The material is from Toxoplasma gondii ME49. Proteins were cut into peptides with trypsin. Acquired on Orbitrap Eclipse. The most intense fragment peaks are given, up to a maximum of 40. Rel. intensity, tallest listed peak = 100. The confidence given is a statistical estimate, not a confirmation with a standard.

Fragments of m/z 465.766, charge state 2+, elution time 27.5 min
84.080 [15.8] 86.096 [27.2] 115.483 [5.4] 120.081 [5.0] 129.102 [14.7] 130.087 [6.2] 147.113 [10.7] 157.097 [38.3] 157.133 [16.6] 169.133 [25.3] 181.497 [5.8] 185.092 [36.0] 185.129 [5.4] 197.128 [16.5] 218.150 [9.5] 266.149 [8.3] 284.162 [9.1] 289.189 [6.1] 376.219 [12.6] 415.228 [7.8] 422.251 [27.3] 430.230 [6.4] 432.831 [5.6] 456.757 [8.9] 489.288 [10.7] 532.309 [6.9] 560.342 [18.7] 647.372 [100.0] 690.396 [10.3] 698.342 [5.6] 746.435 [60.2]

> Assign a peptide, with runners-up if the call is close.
{"SPVSALSAAK": "almost certain"}

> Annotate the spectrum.
647.372 -> y7, 746.435 -> y8, 157.097 -> a2, 185.092 -> b2, 422.251 -> y9²⁺, 86.096 -> immonium L/I, 169.133 -> internal PV-CO, 560.342 -> y6, 157.133 -> internal AL-CO, 197.128 -> internal PV, 84.080 -> immonium K-NH3, 129.102 -> y1-H2O, 376.219 -> y4, 147.113 -> y1, 218.150 -> y2, 284.162 -> b3, 456.757 -> precursor-H2O²⁺, 266.149 -> b3-H2O, 130.087 -> y1-NH3, 289.189 -> y3, 185.129 -> internal AL